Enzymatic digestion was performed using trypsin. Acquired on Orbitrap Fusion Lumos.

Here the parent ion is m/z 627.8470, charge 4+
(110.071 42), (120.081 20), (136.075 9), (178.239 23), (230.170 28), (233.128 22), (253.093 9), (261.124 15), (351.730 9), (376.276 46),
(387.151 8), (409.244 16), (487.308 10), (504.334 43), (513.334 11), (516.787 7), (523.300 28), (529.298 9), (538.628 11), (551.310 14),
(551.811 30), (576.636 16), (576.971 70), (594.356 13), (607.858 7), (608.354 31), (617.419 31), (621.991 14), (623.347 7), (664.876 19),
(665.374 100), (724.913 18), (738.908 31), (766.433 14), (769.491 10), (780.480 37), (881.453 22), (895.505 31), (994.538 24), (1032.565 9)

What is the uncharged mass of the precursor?
2507.359 Da = 4 × (m/z − 1.00728).

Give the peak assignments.
m/z 376.28: y(1)
m/z 504.33: y(2)
m/z 617.42: y(3)
m/z 780.48: y(4)
m/z 895.51: y(5)
m/z 1032.57: y(6)
m/z 516.79: y(6)++
m/z 351.73: b(2)++
m/z 409.24: b(3)++
m/z 523.30: b(5)++
m/z 551.81: b(6)++
m/z 608.35: b(7)++
m/z 665.37: b(8)++
m/z 738.91: b(9)++
m/z 538.63: b(10)+++
m/z 576.97: b(11)+++
m/z 487.31: y(2)-NH3
m/z 623.35: precursor-H2O++++
m/z 253.09: HD internal
m/z 110.07: immonium H
m/z 120.08: immonium F
m/z 136.08: immonium Y
m/z 230.17: whole tag

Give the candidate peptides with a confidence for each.
(tmt)-K(tmt)DDLDGINFHDYLQK(tmt)
P(correct): 99%

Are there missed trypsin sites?
1 (after K1).

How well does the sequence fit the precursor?
The expected m/z is 627.8480, making the error -1.6 ppm.